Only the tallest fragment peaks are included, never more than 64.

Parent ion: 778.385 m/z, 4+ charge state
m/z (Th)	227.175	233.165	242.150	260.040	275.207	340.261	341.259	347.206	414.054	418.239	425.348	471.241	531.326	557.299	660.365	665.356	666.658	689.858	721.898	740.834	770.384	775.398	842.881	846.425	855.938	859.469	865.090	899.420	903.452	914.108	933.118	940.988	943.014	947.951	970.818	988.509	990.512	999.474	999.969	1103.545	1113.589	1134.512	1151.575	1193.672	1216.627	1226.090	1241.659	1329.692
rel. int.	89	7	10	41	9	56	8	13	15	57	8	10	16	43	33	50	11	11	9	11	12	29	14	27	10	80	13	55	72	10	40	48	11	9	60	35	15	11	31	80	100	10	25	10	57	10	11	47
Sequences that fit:
  TVIGFGSPNKQGKEEC[Carbamidomethyl]HGAPLGADEIAATR, 0.90
Calculated monoisotopic mass: 3109.5251 Da; Bonds covered: 14 of 29; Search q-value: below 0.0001; Species: Pseudomonas aeruginosa; Observed mass: 3109.511 Da; Order taken from the database: T1-V2, G6-C16, G18-A19, P20-L21, A28-R30
Peak labels: internal LGA at 242.150; y3 at 347.206; y4 at 418.239; y5 at 531.326; y11++ at 557.299; y6 at 660.365; b19+++ at 666.658; y14++ at 689.858; y7 at 775.398; y8 at 846.425; y25+++ at 865.090; y9 at 903.452; y26+++ at 914.108; y27+++ at 933.118; y28+++ at 970.818; b19++ at 999.474; y11 at 1113.589; b24++ at 1226.090; y13 at 1241.659

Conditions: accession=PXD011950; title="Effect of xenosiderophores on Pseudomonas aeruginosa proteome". The sample originates from Pseudomonas aeruginosa PAO1. Cells lysed by sonication; protein precipitated with ammonium acetate in methanol, reduced, alkylated and digested with trypsin; nanoLC-MS/MS on an EASY-nLC 1000 with a Q Exactive Plus, label-free shotgun proteomics. Experimental condition: strain: PAO1; material: cell lysate; medium: iron-starvation medium. The sample was digested using trypsin.